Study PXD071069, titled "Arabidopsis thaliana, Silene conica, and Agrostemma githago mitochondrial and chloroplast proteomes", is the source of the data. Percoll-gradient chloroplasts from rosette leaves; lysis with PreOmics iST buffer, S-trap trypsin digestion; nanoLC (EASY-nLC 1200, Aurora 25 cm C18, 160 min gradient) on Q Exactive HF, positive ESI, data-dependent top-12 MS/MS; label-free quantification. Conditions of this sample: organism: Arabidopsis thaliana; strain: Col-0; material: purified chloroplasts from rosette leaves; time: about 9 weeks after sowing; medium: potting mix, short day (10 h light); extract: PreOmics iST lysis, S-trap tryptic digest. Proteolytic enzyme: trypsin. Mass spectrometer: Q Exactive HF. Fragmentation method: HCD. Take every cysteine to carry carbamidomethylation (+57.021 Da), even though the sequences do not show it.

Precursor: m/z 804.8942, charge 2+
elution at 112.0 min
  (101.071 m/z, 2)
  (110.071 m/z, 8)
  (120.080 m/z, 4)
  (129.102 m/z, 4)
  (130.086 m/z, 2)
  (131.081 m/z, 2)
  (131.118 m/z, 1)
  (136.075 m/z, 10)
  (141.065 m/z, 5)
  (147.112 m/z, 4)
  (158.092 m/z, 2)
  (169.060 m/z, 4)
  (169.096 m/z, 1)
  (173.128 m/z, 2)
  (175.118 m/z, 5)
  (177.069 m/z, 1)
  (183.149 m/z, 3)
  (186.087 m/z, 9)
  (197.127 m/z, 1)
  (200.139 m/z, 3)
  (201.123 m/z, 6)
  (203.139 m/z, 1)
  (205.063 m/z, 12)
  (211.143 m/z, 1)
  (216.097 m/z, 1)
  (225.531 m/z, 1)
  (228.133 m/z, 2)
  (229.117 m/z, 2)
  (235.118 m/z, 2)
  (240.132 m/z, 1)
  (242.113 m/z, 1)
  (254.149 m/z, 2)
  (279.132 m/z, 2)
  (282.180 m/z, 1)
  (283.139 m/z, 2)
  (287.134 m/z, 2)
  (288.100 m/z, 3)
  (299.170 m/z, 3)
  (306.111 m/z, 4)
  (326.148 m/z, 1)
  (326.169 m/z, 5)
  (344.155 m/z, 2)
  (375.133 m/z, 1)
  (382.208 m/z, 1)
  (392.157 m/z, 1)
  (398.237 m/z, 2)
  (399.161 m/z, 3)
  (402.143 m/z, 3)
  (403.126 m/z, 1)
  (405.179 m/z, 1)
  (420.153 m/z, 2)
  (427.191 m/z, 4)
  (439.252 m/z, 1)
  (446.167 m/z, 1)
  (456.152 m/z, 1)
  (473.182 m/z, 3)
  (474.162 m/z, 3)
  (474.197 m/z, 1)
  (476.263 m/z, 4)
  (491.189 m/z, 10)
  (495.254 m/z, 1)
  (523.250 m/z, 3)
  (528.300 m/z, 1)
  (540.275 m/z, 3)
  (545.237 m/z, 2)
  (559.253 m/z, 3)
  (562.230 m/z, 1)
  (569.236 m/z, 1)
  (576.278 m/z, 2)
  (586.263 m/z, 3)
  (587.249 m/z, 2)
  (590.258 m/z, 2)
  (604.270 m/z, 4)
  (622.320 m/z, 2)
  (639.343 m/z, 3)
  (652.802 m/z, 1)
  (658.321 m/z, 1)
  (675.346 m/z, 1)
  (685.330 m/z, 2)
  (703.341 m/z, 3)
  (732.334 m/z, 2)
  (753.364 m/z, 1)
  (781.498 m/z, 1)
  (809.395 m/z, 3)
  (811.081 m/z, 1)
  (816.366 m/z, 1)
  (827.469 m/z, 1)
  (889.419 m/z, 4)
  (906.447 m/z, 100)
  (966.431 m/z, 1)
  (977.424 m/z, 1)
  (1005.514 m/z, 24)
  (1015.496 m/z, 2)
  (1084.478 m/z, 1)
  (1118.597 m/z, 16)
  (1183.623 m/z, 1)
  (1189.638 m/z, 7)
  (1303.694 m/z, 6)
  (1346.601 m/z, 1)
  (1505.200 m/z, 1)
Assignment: M(+15.99)GTNALVPGFEMGIR
ID confidence: near certain
Other contenders: none in contention
Modified residues: oxidation on M1
Chemical formula: C69H113N19O21S2
Monoisotopic mass: 1607.7800 Da
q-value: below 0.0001
Measured neutral mass: 1607.774 Da
Residues whose order the peaks leave open: M1-G2, G9-E11, M12-I14
Fragment ions: 175.118 [y1] | 476.263 [y4] | 809.395 [y7] | 906.447 [y8] | 1005.514 [y9] | 1118.597 [y10] | 1189.638 [y11] | 205.063 [b2] | 306.111 [b3] | 420.153 [b4] | 491.189 [b5] | 604.270 [b6] | 703.341 [b7] | 158.092 [y1-NH3] | 889.419 [y8-NH3] | 141.065 [b2-CH4SO] | 242.113 [b3-CH4SO] | 288.100 [b3-H2O] | 402.143 [b4-H2O] | 403.126 [b4-NH3] | 427.191 [b5-CH4SO] | 473.182 [b5-H2O] | 474.162 [b5-NH3] | 540.275 [b6-CH4SO] | 586.263 [b6-H2O] | 587.249 [b6-NH3] | 639.343 [b7-CH4SO] | 685.330 [b7-H2O] | 177.069 [a2] | 392.157 [a4] | 576.278 [a6] | 675.346 [a7] | 186.087 [NA internal] | 197.127 [VP internal] | 216.097 [TN internal] | 254.149 [VPG internal] | 287.134 [TNA internal] | 299.170 [NAL internal] | 344.155 [GTNA internal] | 398.237 [NALV internal] | 562.230 [PGFEM internal] | 120.080 [immonium F]